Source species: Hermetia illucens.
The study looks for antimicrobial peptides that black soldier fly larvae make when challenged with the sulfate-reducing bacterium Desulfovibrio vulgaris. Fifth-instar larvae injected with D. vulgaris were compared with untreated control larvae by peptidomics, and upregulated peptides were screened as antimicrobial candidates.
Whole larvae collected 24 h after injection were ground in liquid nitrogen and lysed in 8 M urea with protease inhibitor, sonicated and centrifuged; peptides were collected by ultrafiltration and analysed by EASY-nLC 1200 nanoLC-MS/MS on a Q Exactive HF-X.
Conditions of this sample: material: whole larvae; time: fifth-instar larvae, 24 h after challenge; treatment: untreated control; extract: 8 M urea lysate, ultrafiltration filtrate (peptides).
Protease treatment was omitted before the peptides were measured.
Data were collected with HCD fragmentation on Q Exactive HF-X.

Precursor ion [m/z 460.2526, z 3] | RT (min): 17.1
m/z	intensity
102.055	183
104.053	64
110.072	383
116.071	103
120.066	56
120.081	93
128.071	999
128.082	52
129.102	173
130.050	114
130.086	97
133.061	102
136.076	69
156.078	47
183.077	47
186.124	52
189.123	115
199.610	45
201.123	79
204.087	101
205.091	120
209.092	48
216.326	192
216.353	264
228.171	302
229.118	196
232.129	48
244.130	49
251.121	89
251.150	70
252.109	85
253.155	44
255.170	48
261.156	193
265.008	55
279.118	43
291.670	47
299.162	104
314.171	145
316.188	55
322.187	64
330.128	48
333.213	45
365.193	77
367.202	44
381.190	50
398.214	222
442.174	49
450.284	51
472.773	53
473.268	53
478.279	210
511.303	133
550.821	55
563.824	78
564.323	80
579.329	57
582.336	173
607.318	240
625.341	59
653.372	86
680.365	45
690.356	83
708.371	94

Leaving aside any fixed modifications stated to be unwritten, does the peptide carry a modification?
No, nothing to report.

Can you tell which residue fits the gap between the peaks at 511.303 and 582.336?
The observed gap, 71.033, agrees with the residue mass of alanine (A), 71.037.

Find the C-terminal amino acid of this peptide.
K, lysine.

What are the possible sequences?
EPRLETAALHNK
Est. probability: 0.99

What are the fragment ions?
261.156 = y2, 398.214 = y3, 199.610 = y3 2+, 511.303 = y4, 582.336 = y5, 291.670 = y5 2+, 653.372 = y6, 129.102 = y1-H2O, 130.086 = y1-NH3, 244.130 = y2-NH3, 381.190 = y3-NH3, 209.092 = b2-H2O, 365.193 = b3-H2O, 478.279 = b4-H2O, 607.318 = b5-H2O, 708.371 = b6-H2O, 102.055 = a1, 322.187 = int(ALH), 110.072 = H immonium